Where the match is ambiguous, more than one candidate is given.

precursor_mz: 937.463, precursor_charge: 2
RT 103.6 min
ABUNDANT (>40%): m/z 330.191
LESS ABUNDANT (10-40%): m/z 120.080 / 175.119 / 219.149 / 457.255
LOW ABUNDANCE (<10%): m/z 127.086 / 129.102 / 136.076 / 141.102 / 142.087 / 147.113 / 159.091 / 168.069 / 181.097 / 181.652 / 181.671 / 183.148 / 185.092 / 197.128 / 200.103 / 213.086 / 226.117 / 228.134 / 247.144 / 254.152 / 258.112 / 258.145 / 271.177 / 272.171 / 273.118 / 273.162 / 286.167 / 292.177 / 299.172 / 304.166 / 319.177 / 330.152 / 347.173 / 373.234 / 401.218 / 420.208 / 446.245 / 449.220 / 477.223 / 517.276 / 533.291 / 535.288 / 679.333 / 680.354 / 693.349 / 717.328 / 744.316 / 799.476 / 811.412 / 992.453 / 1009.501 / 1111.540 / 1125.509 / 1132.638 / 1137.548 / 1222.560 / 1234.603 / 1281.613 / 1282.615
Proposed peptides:
1. FVGAAFGSGAPTMFLSGEK, probability 0.99
Molecular formula: C86H128N20O25S
Share of listed intensity explained: 33%
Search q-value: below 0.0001
From protein: ESX-1 secretion system protein EccCb1 (eccCb1, P9WNB1)
Position in protein: 525-543
Species: Mycobacterium tuberculosis
Ion assignments: 147.113: y1, 420.208: y4, 533.291: y5, 680.354: y6, 811.412: y7, 1009.501: y9, 1137.548: y11, 1281.613: y13, 247.144: b2, 304.166: b3, 446.245: b5, 129.102: y1-H2O, 258.145: y2-H2O, 219.149: a2, 200.103: int. GAA, 226.117: int. GAP, 228.134: int. VGA, 273.118: int. GSGA, 299.172: int. VGAA, 347.173: int. GAAF, 120.080: F immonium, 1282.615: y13 isotope

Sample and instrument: The sample under study is from Mycobacterium tuberculosis H37Rv. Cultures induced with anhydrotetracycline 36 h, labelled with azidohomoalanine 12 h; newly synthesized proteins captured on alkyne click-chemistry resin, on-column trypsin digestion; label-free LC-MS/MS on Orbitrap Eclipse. The digest was prepared with trypsin. Source instrument: Orbitrap Eclipse.